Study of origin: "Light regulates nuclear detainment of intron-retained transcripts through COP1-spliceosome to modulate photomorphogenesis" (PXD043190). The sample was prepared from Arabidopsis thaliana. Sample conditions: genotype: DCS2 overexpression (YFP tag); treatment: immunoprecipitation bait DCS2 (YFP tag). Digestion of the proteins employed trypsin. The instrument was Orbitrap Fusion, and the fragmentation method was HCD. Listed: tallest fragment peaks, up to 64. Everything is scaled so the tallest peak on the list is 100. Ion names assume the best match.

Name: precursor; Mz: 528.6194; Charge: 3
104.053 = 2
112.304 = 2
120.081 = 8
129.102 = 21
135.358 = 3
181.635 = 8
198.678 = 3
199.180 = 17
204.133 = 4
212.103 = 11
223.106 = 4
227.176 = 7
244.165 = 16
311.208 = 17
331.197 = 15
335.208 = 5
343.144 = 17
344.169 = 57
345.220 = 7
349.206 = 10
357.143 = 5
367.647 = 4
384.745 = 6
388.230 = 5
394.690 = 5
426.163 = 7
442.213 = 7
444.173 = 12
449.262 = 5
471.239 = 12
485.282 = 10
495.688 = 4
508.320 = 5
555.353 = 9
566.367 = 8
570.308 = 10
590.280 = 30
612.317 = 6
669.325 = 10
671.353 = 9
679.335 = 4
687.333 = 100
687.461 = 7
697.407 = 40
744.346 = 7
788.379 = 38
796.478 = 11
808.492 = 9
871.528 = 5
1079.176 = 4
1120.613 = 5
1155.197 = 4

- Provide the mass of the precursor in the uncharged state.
  It comes to 1582.836 Da, via (m/z − 1.00728) × 3.

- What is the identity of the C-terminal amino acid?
  Lysine, i.e. K.

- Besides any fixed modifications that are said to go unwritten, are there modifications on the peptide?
  No, nothing to report.

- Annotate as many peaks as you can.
  m/z 687.333: y7
m/z 344.169: y7 2+
m/z 697.407: b6
m/z 788.379: y8
m/z 590.280: y6
m/z 129.102: y1-H2O
m/z 199.180: a2
m/z 343.144: int(PNM)
m/z 244.165: y2
m/z 331.197: y3
m/z 471.239: int(KPNM)
m/z 444.173: int(PGSDS)
m/z 796.478: b7
m/z 212.103: int(PN)
m/z 349.206: b6 2+
m/z 669.325: y7-H2O
m/z 566.367: b5
m/z 442.213: int(PNMV)
m/z 227.176: b2
m/z 1120.613: b11-H2O
m/z 449.262: b8 2+
m/z 394.690: y8 2+
m/z 357.143: int(PGSD)
m/z 679.335: y13 2+
m/z 104.053: Imm-M

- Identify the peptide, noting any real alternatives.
  LLKPNMVTPGSDSPK
Chance of being right: 99%
Other candidates: none in contention

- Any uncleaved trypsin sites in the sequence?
  None.

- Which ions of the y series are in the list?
  y2, y3, y6, y7, y8 and y13.